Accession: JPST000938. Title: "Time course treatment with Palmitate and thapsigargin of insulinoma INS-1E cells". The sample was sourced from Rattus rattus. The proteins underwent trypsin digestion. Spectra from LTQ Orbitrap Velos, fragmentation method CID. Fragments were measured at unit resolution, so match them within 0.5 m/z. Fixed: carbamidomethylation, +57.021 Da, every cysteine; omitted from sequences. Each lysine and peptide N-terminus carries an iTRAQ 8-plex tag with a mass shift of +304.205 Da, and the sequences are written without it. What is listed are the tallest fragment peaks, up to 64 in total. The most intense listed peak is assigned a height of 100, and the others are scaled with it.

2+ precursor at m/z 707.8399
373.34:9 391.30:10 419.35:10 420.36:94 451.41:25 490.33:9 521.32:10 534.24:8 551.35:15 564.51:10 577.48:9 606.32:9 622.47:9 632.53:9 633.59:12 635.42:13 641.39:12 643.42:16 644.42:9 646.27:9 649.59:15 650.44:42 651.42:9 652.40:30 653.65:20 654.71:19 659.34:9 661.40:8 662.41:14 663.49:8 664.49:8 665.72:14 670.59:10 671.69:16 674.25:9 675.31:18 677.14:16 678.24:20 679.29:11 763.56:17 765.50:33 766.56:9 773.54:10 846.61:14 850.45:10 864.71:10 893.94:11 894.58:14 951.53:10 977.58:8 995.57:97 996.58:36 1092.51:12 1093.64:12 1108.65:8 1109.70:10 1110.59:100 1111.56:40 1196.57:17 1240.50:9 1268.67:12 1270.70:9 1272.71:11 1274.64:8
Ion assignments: {"y3 +SER": 391.30, "y4 +C": 551.35, "y5 +T": 652.40, "y6 +I": 765.50, "y7 +E": 894.58, "y8 +T": 995.57, "b1 +D": 420.36, "b2 +T": 521.32, "b3 +E": 650.44, "b4 +I": 763.56, "b5 +T": 864.71, "y3-H2O": 373.34, "y8-H2O": 977.58, "b3-H2O": 632.53, "b5-H2O": 846.61, "b7-H2O": 1093.64, "a3": 622.47, "b3 13C": 651.42, "y6 13C": 766.56, "y8 13C": 996.58}
Call: DTEITCSER
Confidence in the match: 99%
Other contenders: none in contention
PTMs: only the fixed ones; Formula: C49[13C]7H95N16[15N]O23S; Monoisotopic mass: 1413.6713 Da; Precursor error: -4.2 ppm; Bonds covered: 6 of 8; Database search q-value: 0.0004; Protein: Epithelial cell adhesion molecule (Epcam, O55159); Location: 130-138; Precursor neutral mass: 1413.665 Da; Order taken from the database: S7-R9